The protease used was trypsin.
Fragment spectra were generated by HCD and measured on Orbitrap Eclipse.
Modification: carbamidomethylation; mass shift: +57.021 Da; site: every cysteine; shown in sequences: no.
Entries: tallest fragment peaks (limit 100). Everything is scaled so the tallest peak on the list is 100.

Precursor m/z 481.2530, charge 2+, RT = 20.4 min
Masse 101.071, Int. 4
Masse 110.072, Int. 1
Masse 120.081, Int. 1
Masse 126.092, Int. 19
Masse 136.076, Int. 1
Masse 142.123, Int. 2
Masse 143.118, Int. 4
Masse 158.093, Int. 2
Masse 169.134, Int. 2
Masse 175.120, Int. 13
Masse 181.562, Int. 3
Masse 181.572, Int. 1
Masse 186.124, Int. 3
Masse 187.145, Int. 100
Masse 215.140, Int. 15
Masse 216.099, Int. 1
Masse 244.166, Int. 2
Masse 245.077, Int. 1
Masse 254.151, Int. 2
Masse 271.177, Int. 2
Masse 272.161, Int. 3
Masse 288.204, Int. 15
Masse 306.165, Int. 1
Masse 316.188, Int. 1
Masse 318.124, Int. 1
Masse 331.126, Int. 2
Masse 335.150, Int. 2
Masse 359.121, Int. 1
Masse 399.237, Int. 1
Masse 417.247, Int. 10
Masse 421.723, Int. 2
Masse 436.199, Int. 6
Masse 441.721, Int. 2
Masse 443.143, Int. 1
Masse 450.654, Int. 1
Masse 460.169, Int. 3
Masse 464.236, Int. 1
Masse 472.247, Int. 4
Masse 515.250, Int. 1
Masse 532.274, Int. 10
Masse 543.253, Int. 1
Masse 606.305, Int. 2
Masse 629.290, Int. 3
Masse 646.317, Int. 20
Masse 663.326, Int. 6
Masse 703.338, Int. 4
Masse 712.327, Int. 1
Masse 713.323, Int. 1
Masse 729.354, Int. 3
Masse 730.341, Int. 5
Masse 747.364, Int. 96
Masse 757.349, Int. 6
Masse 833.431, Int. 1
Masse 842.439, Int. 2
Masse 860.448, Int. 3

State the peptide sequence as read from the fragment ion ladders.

The precursor m/z of 481.2530 at charge 2+ translates to a neutral mass of 960.491 Da.

From a start of water plus a proton (19.018), the y ions read from the C-terminal end:
y1 175.120: +156.102 = R
y2 288.204: +113.084 = L/I
y3 417.247: +129.043 = E
y4 532.274: +115.027 = D
y5 646.317: +114.043 = N
y6 747.364: +101.047 = T
y7 860.448: +113.084 = L/I
Last y ion to MH+: 101.05 = T

Beginning at a proton (1.007), read the b ions from the N-terminus:
b2 215.140: +214.133 = tentatively L/I + T, order unknown
b3 316.188: +101.048 = T

The matched sequence, TLTNDEIR, has a theoretical mass of 960.488 Da. The mass differences alone cannot distinguish L from I.

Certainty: 0.99
Ion assignments:
- a_2, 187.145
- y_6, 747.364
- y_5, 646.317
- b_2, 215.140
- y_2, 288.204
- y_1, 175.120
- y_3, 417.247
- y_4, 532.274
- y_6-NH3, 730.341
- parent-H2O²⁺, 472.247
- y_5-NH3, 629.290
- y_7, 860.448
- int(TNDE), 460.169
- y_6-H2O, 729.354
- y_7-H2O²⁺, 421.723
- y_2-NH3, 271.177
- y_1-NH3, 158.093
- int(TND), 331.126
- y_7-H2O, 842.439
- b_3, 316.188
- int(TN), 216.099
- int(NDE), 359.121
- y_3-H2O, 399.237
- y_4-NH3, 515.250
- int(DE), 245.077